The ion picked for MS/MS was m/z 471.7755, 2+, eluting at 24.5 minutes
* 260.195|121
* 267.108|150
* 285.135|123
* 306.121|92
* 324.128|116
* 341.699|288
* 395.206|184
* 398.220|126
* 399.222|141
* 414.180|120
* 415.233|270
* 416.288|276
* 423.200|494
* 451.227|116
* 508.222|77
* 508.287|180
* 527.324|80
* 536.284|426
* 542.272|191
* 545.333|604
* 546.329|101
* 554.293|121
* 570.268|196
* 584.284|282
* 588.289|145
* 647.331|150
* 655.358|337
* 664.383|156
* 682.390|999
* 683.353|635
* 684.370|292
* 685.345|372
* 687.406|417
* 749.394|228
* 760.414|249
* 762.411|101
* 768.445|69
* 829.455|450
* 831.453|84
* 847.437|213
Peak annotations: 260.20 y2+, 267.11 internal HE, 285.14 internal FH, 306.12 internal HEG-H2O, 324.13 internal HEG, 341.70 y6++, 398.22 b3+, 399.22 internal EGVL, 414.18 internal FHE, 415.23 y7++, 416.29 y4+, 423.20 internal HEGV, 527.32 y5-H2O+, 545.33 y5+, 584.28 b5+, 655.36 a6+, 664.38 y6-H2O+, 682.39 y6+, 683.35 b6+, 829.46 y7+
Sequence: LFHEGVLK
Confidence: 99%
Formula: C45H71N11O11
Calculated monoisotopic mass: 941.5335 Da
Error: +3.2 ppm
Matched intensity: 60%
Observed mass: 941.536 Da
Residues the ladder does not order: L7-K8

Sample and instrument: The biological material was derived from Adineta vaga. Conditions of this sample: material: whole animal soluble protein extract. Digest: trypsin. MS instrument: timsTOF Pro.